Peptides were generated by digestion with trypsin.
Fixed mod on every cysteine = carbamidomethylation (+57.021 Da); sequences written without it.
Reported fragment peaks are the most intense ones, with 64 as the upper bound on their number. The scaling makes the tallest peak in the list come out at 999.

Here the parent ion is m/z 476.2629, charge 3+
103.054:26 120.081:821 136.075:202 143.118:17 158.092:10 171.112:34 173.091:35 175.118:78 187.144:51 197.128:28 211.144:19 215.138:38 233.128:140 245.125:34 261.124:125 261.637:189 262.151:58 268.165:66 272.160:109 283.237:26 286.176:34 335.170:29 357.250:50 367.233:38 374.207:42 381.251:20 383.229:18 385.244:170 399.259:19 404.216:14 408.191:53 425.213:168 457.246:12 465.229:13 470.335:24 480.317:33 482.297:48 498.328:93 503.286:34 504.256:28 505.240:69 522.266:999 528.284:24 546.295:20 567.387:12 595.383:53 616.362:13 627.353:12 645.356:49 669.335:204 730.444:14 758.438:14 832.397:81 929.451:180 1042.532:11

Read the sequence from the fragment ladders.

The precursor ion at m/z 476.2629 carries charge 3+, so its neutral mass is 1425.767 Da.

The y ions, taken from the C-terminus, build up from water plus a proton (19.018):
y1 175.118: +156.100 = R
y2 262.151: +87.033 = S
y3 425.213: +163.062 = Y
y4 522.266: +97.053 = P
y5 669.335: +147.069 = F
y6 832.397: +163.062 = Y
y7 929.451: +97.054 = P
y8 1042.532: +113.081 = L/I
Beyond the last y ion, up to the whole peptide (MH+): 384.24 = an unassigned stretch

b series, read from the N-terminus, starting from a proton (1.007):
b2 215.138: +214.131 = a gap that may be L/I + T (this step gives no order)
b3 286.176: +71.038 = A
b4 385.244: +99.068 = V
b5 498.328: +113.084 = L/I
b6 595.383: +97.055 = P
b7 758.438: +163.055 = Y

The steps fix <gap 214.131>AVLPYFPYSR, where a mass stands for residues that they leave open. Any L could be I.

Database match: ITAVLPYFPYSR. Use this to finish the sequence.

The gap of 214.131 is IT, calculated 214.132.
Whole peptide: calculated 1425.766 Da, measured 1425.767.

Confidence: high
Interpreted peaks: 120.08 (imm(F)) | 136.08 (imm(Y)) | 143.12 (internal AV-CO) | 158.09 (y1-NH3) | 171.11 (internal AV) | 173.09 (internal TA) | 175.12 (y1) | 187.14 (a2) | 197.13 (b2-H2O) | 211.14 (internal LP) | 215.14 (b2) | 233.13 (internal PY-CO) | 245.13 (y2-NH3) | 261.12 (internal PY) | 261.64 (y4^2) | 262.15 (y2) | 268.17 (b3-H2O) | 272.16 (internal TAV) | 286.18 (b3) | 335.17 (y5^2) | 357.25 (a4) | 367.23 (b4-H2O) | 374.21 (internal LPY) | 381.25 (internal AVLP) | 385.24 (b4) | 408.19 (y3-NH3) | 425.21 (y3) | 465.23 (y7^2) | 470.34 (a5) | 480.32 (b5-H2O) | 498.33 (b5) | 504.26 (y4-H2O) | 505.24 (y4-NH3) | 522.27 (y4) | 567.39 (a6) | 595.38 (b6) | 669.34 (y5) | 730.44 (a7) | 758.44 (b7) | 832.40 (y6) | 929.45 (y7) | 1042.53 (y8)